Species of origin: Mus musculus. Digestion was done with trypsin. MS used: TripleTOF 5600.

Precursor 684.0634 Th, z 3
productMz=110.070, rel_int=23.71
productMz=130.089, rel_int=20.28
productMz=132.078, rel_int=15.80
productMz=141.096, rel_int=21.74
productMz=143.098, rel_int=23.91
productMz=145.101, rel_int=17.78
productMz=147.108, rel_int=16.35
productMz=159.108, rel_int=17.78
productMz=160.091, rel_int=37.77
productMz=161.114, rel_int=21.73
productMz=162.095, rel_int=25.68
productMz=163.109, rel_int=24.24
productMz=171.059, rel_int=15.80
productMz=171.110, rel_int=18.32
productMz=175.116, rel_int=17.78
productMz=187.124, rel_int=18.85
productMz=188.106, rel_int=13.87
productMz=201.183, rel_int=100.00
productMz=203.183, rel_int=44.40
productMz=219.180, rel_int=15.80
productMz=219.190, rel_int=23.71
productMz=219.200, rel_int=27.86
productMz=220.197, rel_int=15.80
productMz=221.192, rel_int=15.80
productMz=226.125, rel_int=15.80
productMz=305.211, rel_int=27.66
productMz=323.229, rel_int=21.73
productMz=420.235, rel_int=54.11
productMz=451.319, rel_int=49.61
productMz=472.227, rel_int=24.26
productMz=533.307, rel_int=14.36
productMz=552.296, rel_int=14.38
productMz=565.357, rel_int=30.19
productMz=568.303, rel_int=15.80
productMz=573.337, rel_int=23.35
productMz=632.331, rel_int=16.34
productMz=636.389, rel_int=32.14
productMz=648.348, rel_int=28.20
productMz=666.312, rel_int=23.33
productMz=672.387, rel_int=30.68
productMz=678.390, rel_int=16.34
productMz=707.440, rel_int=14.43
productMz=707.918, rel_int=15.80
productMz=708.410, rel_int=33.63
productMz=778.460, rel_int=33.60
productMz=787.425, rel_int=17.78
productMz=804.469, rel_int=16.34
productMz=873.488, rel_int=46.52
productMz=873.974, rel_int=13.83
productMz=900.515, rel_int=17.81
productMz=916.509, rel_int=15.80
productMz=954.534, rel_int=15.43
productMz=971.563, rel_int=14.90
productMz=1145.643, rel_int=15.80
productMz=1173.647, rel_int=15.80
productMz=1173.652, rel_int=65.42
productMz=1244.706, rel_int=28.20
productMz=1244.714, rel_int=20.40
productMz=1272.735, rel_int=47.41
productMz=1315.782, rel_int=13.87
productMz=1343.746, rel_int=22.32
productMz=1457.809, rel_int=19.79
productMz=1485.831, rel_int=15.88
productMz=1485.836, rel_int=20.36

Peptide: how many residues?
Residues: 14.

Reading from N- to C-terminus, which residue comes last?
Lysine, i.e. K.

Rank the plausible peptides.
[iTRAQ8plex]-DLDRIAGQVAAANK[iTRAQ8plex], probability 0.99

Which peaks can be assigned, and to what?
whole tag = 305.211, b1 = 420.235, y1 = 451.319, y2 = 565.357, y3 = 636.389, b3 = 648.348, b10^2 = 672.387, prec-NH3^3 = 678.390, y4 = 707.440, y5 = 778.460, b4-NH3 = 787.425, b5-NH3 = 900.515, b6-NH3 = 971.563, b8 = 1173.652, b9 = 1272.735, b10 = 1343.746, b12 = 1485.831

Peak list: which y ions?
y1, y2, y3, y4 and y5.